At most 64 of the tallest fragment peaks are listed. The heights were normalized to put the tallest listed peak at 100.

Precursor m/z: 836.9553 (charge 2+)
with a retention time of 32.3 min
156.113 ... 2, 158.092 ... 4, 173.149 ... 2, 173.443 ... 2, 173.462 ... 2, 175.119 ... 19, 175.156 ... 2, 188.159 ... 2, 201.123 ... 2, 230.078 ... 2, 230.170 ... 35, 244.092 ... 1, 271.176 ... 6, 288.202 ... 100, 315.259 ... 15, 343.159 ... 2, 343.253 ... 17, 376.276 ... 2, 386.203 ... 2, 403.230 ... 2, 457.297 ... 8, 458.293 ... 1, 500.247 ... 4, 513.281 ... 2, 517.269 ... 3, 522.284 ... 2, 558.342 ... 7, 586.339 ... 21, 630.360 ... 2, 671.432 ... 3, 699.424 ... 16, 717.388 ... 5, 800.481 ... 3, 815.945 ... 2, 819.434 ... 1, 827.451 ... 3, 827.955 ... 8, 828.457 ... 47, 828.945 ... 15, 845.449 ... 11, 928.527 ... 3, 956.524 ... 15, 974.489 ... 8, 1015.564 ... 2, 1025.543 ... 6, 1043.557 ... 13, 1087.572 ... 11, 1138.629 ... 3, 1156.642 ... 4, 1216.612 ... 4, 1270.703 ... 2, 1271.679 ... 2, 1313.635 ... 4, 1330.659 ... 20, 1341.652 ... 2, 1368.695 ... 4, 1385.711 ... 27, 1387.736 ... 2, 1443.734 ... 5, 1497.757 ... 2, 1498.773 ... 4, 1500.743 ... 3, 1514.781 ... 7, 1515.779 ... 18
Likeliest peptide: [TMT6plex]-INELEQSINDLR 99%
Mods: a TMT 6/10/11-plex tag on the N-terminus | Monoisotopic mass: 1671.8995 Da | Explained intensity: 75% | Bond coverage: 11 of 11 | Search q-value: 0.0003
Ion assignments: 158.092 [y1-NH3]; 175.119 [y1]; 201.123 [int SI]; 230.078 [int ND]; 230.170 [tag ion]; 244.092 [int NE]; 271.176 [y2-NH3]; 288.202 [y2]; 315.259 [a1]; 343.159 [int IND]; 343.253 [b1]; 386.203 [y3-NH3]; 403.230 [y3]; 457.297 [b2]; 500.247 [y4-NH3]; 517.269 [y4]; 558.342 [a3]; 586.339 [b3]; 630.360 [y5]; 671.432 [a4]; 699.424 [b4]; 717.388 [y6]; 827.955 [precursor-H2O^2]; 845.449 [y7]; 928.527 [a6]; 956.524 [b6]; 974.489 [y8]; 1015.564 [a7]; 1025.543 [b7-H2O]; 1043.557 [b7]; 1087.572 [y9]; 1138.629 [b8-H2O]; 1156.642 [b8]; 1216.612 [y10]; 1313.635 [y11-NH3]; 1330.659 [y11]; 1368.695 [b10-NH3]; 1385.711 [b10]

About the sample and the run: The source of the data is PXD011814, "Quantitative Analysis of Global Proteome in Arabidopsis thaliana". The specimen is from Arabidopsis thaliana. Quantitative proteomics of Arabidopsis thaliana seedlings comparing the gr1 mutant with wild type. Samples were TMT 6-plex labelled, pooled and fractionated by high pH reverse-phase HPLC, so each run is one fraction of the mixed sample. Conditions of this sample: material: seedling. The peptides result from digestion with trypsin. Data were collected with HCD fragmentation on Q Exactive.